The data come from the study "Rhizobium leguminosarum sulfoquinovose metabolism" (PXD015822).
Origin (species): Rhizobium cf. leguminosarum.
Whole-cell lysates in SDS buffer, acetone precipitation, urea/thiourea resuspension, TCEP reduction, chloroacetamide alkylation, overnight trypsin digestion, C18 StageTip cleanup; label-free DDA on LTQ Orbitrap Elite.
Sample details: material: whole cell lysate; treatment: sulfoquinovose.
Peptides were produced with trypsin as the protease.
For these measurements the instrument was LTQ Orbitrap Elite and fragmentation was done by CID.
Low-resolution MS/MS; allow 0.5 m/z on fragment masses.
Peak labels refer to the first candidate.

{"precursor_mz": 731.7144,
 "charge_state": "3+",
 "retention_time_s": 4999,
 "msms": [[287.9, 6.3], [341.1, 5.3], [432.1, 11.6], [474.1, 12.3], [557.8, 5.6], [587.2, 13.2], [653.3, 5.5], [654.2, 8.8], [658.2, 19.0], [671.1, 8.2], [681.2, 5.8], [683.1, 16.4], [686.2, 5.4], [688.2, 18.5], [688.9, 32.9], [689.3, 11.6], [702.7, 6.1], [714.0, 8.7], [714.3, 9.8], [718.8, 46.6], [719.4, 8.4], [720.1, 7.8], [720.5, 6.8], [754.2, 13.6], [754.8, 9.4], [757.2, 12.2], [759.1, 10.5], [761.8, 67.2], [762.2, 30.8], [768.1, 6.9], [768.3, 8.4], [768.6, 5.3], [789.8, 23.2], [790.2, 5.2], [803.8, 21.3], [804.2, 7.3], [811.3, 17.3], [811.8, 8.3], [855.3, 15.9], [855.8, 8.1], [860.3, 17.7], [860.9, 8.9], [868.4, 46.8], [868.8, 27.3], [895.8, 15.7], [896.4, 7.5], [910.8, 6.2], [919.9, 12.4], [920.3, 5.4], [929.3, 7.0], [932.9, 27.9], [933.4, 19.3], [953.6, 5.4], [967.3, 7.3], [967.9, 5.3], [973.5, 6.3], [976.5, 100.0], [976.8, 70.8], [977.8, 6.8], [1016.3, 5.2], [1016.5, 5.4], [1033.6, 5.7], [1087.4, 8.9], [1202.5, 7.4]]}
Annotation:
287.9	y2 +LR
474.1	y4 +AD
587.2	y5 +L
658.2	y6 +A
973.5	y9 +DSL
718.8	y14^2
754.8	y15^2 +A
789.8	y16^2 +A
855.3	y17^2 +M
919.9	y18^2 +E
976.5	y19^2 +L
686.2	b7
757.2	b8 +A
768.3	b16^2
803.8	b17^2 +A
860.3	b18^2 +L
895.8	b19^2 +A
953.6	b20^2 +D
910.8	y18-H2O^2
1202.5	b13-H2O
702.7	b15-H2O^2
Best match: GLALEMAAPGHTADSLALADLR
Estimated probability: 0.99
Also possible: nothing close
Formula: C94H157N27O31S
Calculated monoisotopic mass: 2192.1260 Da
Precursor error: -2.1 ppm
Matched intensity: 37%
Backbone bonds with an ion: 12 of 21
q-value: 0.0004
Order not shown by the fragments: G1-A3, P9-A13, D14-L16, L21-R22